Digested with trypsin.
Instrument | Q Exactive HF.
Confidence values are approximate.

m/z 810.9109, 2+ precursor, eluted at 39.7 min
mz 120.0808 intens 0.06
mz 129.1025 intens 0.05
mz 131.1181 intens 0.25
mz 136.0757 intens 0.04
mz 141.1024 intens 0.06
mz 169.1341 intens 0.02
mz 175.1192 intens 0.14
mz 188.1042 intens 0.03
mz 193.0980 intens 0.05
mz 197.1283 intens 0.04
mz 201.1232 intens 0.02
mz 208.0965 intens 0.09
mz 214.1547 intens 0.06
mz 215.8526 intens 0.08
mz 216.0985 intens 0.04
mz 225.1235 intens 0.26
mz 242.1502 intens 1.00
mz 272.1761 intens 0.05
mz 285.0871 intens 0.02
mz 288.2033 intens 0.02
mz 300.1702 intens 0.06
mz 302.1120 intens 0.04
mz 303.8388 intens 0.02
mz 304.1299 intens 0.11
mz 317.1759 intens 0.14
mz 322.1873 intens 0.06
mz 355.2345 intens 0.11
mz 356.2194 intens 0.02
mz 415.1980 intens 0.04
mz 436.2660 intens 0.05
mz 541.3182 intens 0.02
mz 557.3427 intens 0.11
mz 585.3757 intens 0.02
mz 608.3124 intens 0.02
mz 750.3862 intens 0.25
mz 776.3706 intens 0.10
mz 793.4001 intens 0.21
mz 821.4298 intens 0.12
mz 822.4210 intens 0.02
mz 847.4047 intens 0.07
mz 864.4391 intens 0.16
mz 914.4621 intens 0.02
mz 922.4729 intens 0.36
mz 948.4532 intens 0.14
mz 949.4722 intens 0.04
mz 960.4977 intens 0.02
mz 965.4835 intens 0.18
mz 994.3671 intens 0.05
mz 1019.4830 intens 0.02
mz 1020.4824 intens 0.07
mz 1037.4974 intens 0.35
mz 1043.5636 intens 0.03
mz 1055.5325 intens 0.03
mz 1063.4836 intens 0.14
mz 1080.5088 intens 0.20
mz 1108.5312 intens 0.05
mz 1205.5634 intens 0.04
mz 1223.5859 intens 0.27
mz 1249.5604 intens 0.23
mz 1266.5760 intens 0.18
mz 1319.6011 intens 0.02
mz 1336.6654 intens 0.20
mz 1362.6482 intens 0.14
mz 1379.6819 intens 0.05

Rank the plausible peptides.
LQIWDTAGEERFR
Conf.: 99%

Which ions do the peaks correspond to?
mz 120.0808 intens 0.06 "immonium F"
mz 129.1025 intens 0.05 "unknown"
mz 131.1181 intens 0.25 "unknown"
mz 136.0757 intens 0.04 "unknown"
mz 141.1024 intens 0.06 "unknown"
mz 169.1341 intens 0.02 "unknown"
mz 175.1192 intens 0.14 "y1"
mz 188.1042 intens 0.03 "unknown"
mz 193.0980 intens 0.05 "unknown"
mz 197.1283 intens 0.04 "unknown"
mz 201.1232 intens 0.02 "unknown"
mz 208.0965 intens 0.09 "unknown"
mz 214.1547 intens 0.06 "a2"
mz 215.8526 intens 0.08 "unknown"
mz 216.0985 intens 0.04 "unknown"
mz 225.1235 intens 0.26 "b2-NH3"
mz 242.1502 intens 1.00 "b2"
mz 272.1761 intens 0.05 "IW-CO internal"
mz 285.0871 intens 0.02 "unknown"
mz 288.2033 intens 0.02 "unknown"
mz 300.1702 intens 0.06 "IW internal"
mz 302.1120 intens 0.04 "WD internal"
mz 303.8388 intens 0.02 "unknown"
mz 304.1299 intens 0.11 "unknown"
mz 317.1759 intens 0.14 "unknown"
mz 322.1873 intens 0.06 "y2"
mz 355.2345 intens 0.11 "b3"
mz 356.2194 intens 0.02 "unknown"
mz 415.1980 intens 0.04 "IWD internal"
mz 436.2660 intens 0.05 "unknown"
mz 541.3182 intens 0.02 "b4"
mz 557.3427 intens 0.11 "unknown"
mz 585.3757 intens 0.02 "unknown"
mz 608.3124 intens 0.02 "unknown"
mz 750.3862 intens 0.25 "unknown"
mz 776.3706 intens 0.10 "y6-NH3"
mz 793.4001 intens 0.21 "y6"
mz 821.4298 intens 0.12 "unknown"
mz 822.4210 intens 0.02 "unknown"
mz 847.4047 intens 0.07 "y7-NH3"
mz 864.4391 intens 0.16 "y7"
mz 914.4621 intens 0.02 "unknown"
mz 922.4729 intens 0.36 "unknown"
mz 948.4532 intens 0.14 "y8-NH3"
mz 949.4722 intens 0.04 "unknown"
mz 960.4977 intens 0.02 "unknown"
mz 965.4835 intens 0.18 "y8"
mz 994.3671 intens 0.05 "unknown"
mz 1019.4830 intens 0.02 "unknown"
mz 1020.4824 intens 0.07 "unknown"
mz 1037.4974 intens 0.35 "unknown"
mz 1043.5636 intens 0.03 "unknown"
mz 1055.5325 intens 0.03 "unknown"
mz 1063.4836 intens 0.14 "y9-NH3"
mz 1080.5088 intens 0.20 "y9"
mz 1108.5312 intens 0.05 "unknown"
mz 1205.5634 intens 0.04 "unknown"
mz 1223.5859 intens 0.27 "unknown"
mz 1249.5604 intens 0.23 "y10-NH3"
mz 1266.5760 intens 0.18 "y10"
mz 1319.6011 intens 0.02 "unknown"
mz 1336.6654 intens 0.20 "unknown"
mz 1362.6482 intens 0.14 "y11-NH3"
mz 1379.6819 intens 0.05 "y11"

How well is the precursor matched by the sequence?
Theory gives m/z 810.9101; the error is then +1.0 ppm.